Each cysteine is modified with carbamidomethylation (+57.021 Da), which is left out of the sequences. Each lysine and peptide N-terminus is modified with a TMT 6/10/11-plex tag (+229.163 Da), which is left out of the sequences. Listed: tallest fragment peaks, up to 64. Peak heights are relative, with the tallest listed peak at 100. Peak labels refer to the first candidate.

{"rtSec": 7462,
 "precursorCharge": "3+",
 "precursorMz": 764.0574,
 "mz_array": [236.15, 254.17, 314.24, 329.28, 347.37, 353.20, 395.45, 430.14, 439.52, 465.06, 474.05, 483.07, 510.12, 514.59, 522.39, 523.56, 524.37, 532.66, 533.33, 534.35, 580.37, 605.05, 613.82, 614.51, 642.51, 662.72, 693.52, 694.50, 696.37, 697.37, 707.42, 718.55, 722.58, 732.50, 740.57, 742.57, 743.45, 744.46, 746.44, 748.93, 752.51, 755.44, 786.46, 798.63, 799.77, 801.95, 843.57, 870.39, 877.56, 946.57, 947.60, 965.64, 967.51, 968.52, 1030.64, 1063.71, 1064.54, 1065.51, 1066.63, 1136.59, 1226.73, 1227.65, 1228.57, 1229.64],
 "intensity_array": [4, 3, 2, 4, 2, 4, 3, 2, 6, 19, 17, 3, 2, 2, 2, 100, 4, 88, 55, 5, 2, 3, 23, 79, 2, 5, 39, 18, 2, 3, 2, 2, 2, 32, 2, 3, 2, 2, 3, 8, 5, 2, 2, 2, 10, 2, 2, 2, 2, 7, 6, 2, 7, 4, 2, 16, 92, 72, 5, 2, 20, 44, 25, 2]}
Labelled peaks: 696.37 [y_6]; 870.39 [y_8 +SS]; 967.51 [y_9 +P]; 1064.54 [y_10 +P]; 532.66 [y_10^2+]; 1227.65 [y_11 +Y]; 614.51 [y_11^2+]; 799.77 [y_15^2+]; 329.28 [b_1 +V]; 523.56 [b_3 +PP]; 580.37 [b_4 +G]; 693.52 [b_5 +L]; 877.56 [b_7 +PS]; 1063.71 [b_9 +SV]; 1226.73 [b_10 +Y]; 613.82 [b_10^2+]; 946.57 [b_8-H2O]; 605.05 [b_10-H2O^2+]; 524.37 [b_3 iso1]; 694.50 [b_5 iso1]; 968.52 [y_9 iso1]; 1065.51 [y_10 iso1]; 1228.57 [y_11 iso1]
Best candidate: VPPGLPSSVYPPSSGEDYGR
Match probability: 0.99
Monoisotopic mass: 2289.1480 Da
Error: +1.0 ppm
From protein: Transcription factor E2-alpha (TCF3, P15923)

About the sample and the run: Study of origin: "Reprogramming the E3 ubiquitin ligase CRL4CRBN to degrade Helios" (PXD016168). Species: Homo sapiens. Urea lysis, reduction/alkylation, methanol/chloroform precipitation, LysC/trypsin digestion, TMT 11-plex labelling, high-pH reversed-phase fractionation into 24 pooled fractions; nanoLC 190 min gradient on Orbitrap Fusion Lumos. Digest: trypsin. Instrument: Orbitrap Fusion Lumos, CID. Expect fragment mass errors of up to 0.5 m/z.